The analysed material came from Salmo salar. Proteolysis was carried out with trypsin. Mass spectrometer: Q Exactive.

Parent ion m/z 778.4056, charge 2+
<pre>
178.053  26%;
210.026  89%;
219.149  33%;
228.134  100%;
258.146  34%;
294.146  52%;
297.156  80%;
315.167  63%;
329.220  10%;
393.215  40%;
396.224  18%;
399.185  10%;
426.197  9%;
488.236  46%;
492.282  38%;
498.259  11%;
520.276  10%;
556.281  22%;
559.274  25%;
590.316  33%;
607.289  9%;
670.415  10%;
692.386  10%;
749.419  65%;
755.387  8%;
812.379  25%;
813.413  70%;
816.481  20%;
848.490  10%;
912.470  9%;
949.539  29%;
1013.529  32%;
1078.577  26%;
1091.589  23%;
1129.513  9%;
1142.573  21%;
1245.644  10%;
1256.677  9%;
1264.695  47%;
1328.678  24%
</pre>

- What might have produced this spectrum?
  VQSVETVGSLYVM[+15.9949]K, almost certain, 99%

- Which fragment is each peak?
  228.134  b2
297.156  b3-H2O
813.413  y7
749.419  y7-CH4SO
315.167  b3
294.146  y2
393.215  y3
492.282  y4-CH4SO
258.146  int. TVG
1013.529  y9
949.539  y9-CH4SO
1078.577  y10-CH4SO
1328.678  y12
556.281  y4
1142.573  y10
396.224  b4-H2O
498.259  y9-H2O++
329.220  y3-CH4SO
848.490  y8-CH4SO
1245.644  b12-NH3
912.470  y8

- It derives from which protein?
  Fibrinogen alpha chain (LOC106578169, A0A1S3N9Y0), residues 209 to 222.

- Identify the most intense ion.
  The ion at m/z 228.134 is b2, corresponding to the first 2 residues (VQ), charge 1+.

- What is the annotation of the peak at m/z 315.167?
  m/z 315.167 = b3; the first 3 residues (VQS), charge 1+.

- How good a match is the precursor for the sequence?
  The m/z calculates to 778.4054, so the error is +0.2 ppm.